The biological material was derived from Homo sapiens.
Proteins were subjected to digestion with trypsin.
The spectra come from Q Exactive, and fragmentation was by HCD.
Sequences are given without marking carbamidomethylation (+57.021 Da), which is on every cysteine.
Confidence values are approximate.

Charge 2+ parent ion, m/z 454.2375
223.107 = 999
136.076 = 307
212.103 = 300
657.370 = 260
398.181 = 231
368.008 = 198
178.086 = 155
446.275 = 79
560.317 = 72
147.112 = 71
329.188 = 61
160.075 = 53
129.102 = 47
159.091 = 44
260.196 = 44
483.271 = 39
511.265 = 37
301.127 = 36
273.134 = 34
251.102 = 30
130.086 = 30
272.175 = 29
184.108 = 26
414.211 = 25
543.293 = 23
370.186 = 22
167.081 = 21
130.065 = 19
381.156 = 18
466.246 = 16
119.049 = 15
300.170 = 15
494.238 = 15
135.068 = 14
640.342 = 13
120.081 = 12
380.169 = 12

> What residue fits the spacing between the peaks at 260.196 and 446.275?
The separation is 186.079, consistent with tryptophan (W) at residue mass 186.079.

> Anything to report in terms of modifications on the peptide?
Nope.

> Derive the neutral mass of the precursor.
906.460 Da, obtained as 2 × (m/z − 1.00728).

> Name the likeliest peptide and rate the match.
SYPNWLK [near certain, 99%]

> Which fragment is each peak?
223.107 = a2, 136.076 = immonium Y, 212.103 = internal PN, 657.370 = y5, 398.181 = internal PNW, 446.275 = y3, 560.317 = y4, 147.112 = y1, 329.188 = y5++, 129.102 = y1-H2O, 159.091 = immonium W, 260.196 = y2, 511.265 = internal PNWL, 301.127 = internal NW, 273.134 = internal NW-CO, 251.102 = b2, 130.086 = y1-NH3, 272.175 = internal WL-CO, 184.108 = internal PN-CO, 414.211 = internal NWL, 543.293 = y4-NH3, 300.170 = internal WL, 640.342 = y5-NH3

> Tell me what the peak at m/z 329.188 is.
You are looking at y5++ at m/z 329.188, which corresponds to the last 5 residues (PNWLK), charge 2+.

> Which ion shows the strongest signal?
m/z 223.107 is identified as a2, representing the first 2 residues (SY), charge 1+, minus CO.

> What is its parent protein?
Extracellular serine/threonine protein kinase FAM20C (FAM20C, Q8IXL6), residues 222 to 228.

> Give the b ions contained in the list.
b2.